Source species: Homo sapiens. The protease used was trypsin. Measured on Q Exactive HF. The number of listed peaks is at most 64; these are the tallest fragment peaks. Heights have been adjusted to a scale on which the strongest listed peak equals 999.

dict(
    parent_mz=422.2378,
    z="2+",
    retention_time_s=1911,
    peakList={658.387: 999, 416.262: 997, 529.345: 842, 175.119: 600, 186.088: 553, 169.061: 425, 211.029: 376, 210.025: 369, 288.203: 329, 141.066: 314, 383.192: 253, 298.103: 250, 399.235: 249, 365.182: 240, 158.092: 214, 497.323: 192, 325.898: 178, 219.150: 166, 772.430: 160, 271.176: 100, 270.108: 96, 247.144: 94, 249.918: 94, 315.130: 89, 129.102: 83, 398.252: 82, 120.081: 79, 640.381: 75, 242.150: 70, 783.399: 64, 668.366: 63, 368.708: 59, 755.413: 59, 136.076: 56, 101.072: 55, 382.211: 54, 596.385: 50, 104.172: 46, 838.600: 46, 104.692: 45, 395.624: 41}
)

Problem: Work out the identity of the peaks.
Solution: 101.072 is imm(Q), 158.092 is a2, 169.061 is b2-NH3, 175.119 is y1, 186.088 is b2, 242.150 is LQ internal, 271.176 is y2-NH3, 288.203 is y2, 298.103 is b3-NH3, 315.130 is b3, 398.252 is y3-H2O, 399.235 is y3-NH3, 416.262 is y3, 529.345 is y4, 640.381 is y5-H2O, 658.387 is y5, 772.430 is y6

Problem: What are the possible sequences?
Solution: ANELQLR
Est. probability: 99%

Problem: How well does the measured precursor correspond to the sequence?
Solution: Theoretical m/z 422.2378; mass error 0.0 ppm.

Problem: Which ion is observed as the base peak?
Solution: For m/z 658.387, the assignment is y5: the last 5 residues (ELQLR), charge 1+.